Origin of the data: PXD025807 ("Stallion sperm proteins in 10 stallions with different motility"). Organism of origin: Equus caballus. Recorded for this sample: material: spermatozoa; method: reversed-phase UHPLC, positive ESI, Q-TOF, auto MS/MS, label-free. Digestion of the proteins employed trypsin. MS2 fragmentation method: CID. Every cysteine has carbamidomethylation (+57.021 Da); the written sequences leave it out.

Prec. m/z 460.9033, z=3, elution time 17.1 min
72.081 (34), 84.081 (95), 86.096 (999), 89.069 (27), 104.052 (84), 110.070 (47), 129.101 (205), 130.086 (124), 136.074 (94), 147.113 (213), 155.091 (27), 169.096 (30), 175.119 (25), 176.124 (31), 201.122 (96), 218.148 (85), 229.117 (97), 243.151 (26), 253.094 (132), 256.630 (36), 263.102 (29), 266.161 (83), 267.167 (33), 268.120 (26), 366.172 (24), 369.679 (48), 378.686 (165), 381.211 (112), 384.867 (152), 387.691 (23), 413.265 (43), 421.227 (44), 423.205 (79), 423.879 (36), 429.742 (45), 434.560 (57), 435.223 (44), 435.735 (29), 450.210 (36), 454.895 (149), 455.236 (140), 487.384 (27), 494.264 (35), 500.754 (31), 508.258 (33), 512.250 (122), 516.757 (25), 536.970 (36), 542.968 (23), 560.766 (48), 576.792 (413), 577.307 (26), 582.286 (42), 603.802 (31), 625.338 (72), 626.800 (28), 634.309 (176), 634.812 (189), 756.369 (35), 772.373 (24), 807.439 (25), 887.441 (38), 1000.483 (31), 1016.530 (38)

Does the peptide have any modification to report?
No modification to report.

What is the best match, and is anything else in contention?
1. LDHKFDLMYAK (very high)

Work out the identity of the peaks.
84.081 -> immonium K-NH3 | 86.096 -> immonium L/I | 104.052 -> immonium M | 110.070 -> immonium H | 129.101 -> y1-H2O | 130.086 -> y1-NH3 | 136.074 -> immonium Y | 147.113 -> y1 | 201.122 -> a2 | 218.148 -> y2 | 229.117 -> b2 | 253.094 -> internal DH | 256.630 -> y4++ | 263.102 -> internal FD | 266.161 -> internal HK | 366.172 -> b3 | 369.679 -> b6-H2O++ | 378.686 -> b6++ | 381.211 -> y3 | 384.867 -> y9+++ | 423.205 -> y10+++ | 435.223 -> b7++ | 454.895 -> p-H2O+++ | 455.236 -> p-NH3+++ | 494.264 -> b4 | 500.754 -> b8++ | 508.258 -> y8++ | 512.250 -> y4 | 576.792 -> y9++ | 582.286 -> b9++ | 625.338 -> y5 | 634.309 -> y10++ | 634.812 -> y10++ isotope | 756.369 -> b6 | 887.441 -> y7 | 1000.483 -> b8